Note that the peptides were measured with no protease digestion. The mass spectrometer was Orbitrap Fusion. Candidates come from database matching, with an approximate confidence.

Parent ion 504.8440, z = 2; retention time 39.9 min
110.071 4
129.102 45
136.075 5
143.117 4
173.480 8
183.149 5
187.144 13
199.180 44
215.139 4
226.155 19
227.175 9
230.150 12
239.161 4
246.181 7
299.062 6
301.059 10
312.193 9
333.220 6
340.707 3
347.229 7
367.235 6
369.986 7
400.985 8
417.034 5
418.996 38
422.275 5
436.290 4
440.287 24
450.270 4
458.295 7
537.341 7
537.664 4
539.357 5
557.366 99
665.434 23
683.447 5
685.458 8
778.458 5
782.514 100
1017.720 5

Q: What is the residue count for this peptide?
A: 9 residues.

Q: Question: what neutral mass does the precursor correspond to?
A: Subtract 1.00728 from the m/z and multiply the result by 2: 1007.673 Da.

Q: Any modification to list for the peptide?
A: The answer is no.

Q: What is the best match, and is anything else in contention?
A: ILPKPLTKV, 0.99

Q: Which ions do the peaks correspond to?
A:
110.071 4 none
129.102 45 none
136.075 5 none
143.117 4 none
173.480 8 none
183.149 5 none
187.144 13 LT-28 internal
199.180 44 a2
215.139 4 LT internal
226.155 19 PK internal
227.175 9 b2
230.150 12 TK internal
239.161 4 none
246.181 7 y2
299.062 6 none
301.059 10 none
312.193 9 PLT internal
333.220 6 none
340.707 3 none
347.229 7 y3
367.235 6 none
369.986 7 none
400.985 8 none
417.034 5 none
418.996 38 none
422.275 5 none
436.290 4 LPKP internal
440.287 24 KPLT internal
450.270 4 none
458.295 7 none
537.341 7 PKPLT internal
537.664 4 none
539.357 5 y5-18
557.366 99 y5
665.434 23 PKPLTK internal
683.447 5 none
685.458 8 y6
778.458 5 none
782.514 100 y7
1017.720 5 none